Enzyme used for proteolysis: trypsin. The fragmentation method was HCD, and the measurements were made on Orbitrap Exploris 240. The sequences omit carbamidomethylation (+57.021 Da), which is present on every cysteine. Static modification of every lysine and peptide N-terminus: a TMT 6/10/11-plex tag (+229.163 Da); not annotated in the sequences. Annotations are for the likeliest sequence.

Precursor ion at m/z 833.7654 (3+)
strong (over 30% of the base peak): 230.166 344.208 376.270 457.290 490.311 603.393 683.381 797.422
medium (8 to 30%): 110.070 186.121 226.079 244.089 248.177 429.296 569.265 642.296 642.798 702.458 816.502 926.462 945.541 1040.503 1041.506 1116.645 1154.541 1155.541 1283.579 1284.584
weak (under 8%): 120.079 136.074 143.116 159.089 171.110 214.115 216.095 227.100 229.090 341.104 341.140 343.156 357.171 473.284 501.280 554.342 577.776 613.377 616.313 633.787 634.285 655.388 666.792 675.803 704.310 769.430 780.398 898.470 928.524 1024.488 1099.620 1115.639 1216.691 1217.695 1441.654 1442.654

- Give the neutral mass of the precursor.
  2498.274 Da, found by subtracting 1.00728 from the m/z and multiplying the difference by 3.

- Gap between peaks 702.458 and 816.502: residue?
  Between the peaks lies a gap of 114.044, matching asparagine (N), for which the residue mass is 114.043.

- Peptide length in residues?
  18 residues in total.

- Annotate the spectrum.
  376.27	y1 +K
490.31	y2 +N
603.39	y3 +I
702.46	y4 +V
816.50	y5 +N
945.54	y6 +E
1115.64	y8 +GL
1216.69	y9 +T
344.21	b1 +N
457.29	b2 +L
554.34	b3 +P
683.38	b4 +E
797.42	b5 +N
926.46	b6 +E
1040.50	b7 +N
1154.54	b8 +N
1283.58	b9 +E
1441.65	b11 +TG
928.52	y6-NH3
780.40	b5-NH3
429.30	a2
655.39	a4
769.43	a5
898.47	a6
143.12	internal-GL-CO
171.11	internal-GL
186.12	internal-NV-CO
214.12	internal-NV
216.10	internal-EN-CO
226.08	internal-EN-H2O
227.10	internal-PE
229.09	internal-NN
244.09	internal-EN
341.14	internal-PEN
343.16	internal-ENV
357.17	internal-LEN
230.17	whole tag
1041.51	b7 13C
1116.65	y8 13C
1155.54	b8 13C
1217.70	y9 13C
1284.58	b9 13C
1442.65	b11 13C

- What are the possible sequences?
  NLPENENNETGLENVINK (almost certain, 99%)

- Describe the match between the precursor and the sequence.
  The mass error is -11.0 ppm, as the calculated m/z is 833.7746.